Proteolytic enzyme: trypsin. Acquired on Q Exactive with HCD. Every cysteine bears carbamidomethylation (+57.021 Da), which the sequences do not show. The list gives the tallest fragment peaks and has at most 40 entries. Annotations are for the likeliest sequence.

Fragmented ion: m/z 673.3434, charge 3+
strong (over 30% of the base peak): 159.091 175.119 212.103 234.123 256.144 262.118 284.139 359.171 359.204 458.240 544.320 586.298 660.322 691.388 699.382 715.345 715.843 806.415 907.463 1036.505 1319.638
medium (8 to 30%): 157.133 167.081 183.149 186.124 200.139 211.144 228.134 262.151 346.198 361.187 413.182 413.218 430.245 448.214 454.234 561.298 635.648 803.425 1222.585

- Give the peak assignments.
  175.119,y1
262.151,y2
359.204,y3
544.320,y5
691.388,y6
346.198,y6²⁺
806.415,y7
907.463,y8
454.234,y8²⁺
1036.505,y9
1222.585,y10
1319.638,y11
660.322,y11²⁺
635.648,y16³⁺
211.144,b2
699.382,b6
715.345,y12-H2O²⁺
715.843,y12-NH3²⁺
183.149,a2
186.124,int(GK)
200.139,int(VQ-CO)
212.103,int(PN)
228.134,int(VQ)
234.123,int(NF-CO)
256.144,int(PW-CO)
262.118,int(NF)
284.139,int(PW)
359.171,int(PNF)
361.187,int(NFV)
413.182,int(PWE)
430.245,int(FGKP)
458.240,int(PNFV)
586.298,int(PNFVQ)
159.091,W immonium

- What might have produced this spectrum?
  IPNFVQPWETDFGKPSR
Match confidence: firm, 99%